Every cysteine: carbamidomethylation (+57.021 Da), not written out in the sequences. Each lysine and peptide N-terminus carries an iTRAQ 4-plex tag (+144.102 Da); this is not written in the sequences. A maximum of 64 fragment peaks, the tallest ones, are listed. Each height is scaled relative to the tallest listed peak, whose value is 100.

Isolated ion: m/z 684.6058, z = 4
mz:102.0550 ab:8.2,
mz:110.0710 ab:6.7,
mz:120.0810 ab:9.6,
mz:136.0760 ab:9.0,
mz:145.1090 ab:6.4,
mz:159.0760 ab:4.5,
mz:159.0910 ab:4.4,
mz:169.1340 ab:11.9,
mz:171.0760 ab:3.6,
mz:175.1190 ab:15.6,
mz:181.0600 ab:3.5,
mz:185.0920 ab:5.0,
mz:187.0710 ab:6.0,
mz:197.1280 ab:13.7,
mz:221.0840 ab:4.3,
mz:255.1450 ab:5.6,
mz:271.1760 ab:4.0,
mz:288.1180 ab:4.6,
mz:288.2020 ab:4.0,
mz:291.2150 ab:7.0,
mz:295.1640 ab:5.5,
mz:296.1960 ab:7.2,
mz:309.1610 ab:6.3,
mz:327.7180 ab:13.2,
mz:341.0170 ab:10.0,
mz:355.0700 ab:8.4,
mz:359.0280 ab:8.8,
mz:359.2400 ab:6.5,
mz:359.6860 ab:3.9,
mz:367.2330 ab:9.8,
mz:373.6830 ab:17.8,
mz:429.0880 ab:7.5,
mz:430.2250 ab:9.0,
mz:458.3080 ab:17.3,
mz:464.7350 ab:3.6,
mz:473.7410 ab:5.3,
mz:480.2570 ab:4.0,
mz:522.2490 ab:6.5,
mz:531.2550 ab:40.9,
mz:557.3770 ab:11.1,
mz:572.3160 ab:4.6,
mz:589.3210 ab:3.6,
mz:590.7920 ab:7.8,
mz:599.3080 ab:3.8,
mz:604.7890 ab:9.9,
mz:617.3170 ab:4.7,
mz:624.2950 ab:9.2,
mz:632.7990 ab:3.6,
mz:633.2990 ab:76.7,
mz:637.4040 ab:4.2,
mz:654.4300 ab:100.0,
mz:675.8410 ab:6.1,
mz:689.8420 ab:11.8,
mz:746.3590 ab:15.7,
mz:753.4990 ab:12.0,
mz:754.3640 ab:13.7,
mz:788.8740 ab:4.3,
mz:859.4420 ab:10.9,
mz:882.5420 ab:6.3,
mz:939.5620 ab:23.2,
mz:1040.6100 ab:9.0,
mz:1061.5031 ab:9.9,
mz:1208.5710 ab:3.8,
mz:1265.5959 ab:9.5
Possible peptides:
#1 TFSHELSDFGLESTTGEVPVVAIR	99%
Mods: only the fixed ones
Formula: C119[13C]3H191N30[15N]O40
Error: +0.2 ppm
Explained intensity: 85%
Cleavages seen: 20 of 23
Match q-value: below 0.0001
Source protein: Protein disulfide-isomerase A3 (Pdia3, P27773)
Position in protein: 306-329
Precursor neutral mass: 2734.394 Da
Ions assigned:
102.0550 → imm E
110.0710 → imm H
120.0810 → imm F
145.1090 → tag ion
159.0760 → TG internal
169.1340 → VP-CO internal
175.1190 → y1+
187.0710 → GE internal
197.1280 → VP internal
271.1760 → y2-NH3+
288.1180 → TGE internal
288.2020 → y2+
296.1960 → VPV internal
309.1610 → b4++
327.7180 → y6++
359.2400 → y3+
367.2330 → PVVA internal
373.6830 → b5++
430.2250 → b6++
458.3080 → y4+
464.7350 → b7-H2O++
473.7410 → b7++
480.2570 → b3+
522.2490 → b8-H2O++
531.2550 → b8++
557.3770 → y5+
589.3210 → a4+
599.3080 → b4-H2O+
604.7890 → b9++
617.3170 → b4+
624.2950 → b10-H2O++
633.2990 → b10++
637.4040 → y6-NH3+
654.4300 → y6+
689.8420 → b11++
746.3590 → b5+
753.4990 → y7+
754.3640 → b12++
788.8740 → b13-H2O++
859.4420 → b6+
882.5420 → y8+
939.5620 → y9+
1040.6100 → y10+
1061.5031 → b8+
1208.5710 → b9+
1265.5959 → b10+

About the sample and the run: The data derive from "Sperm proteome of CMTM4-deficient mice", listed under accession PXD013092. This sample is of Mus musculus origin. Recorded for this sample: material: sperm; itraq mix: Cmtm4 knockout and wild type. Protease: trypsin. The instrument used was Q Exactive.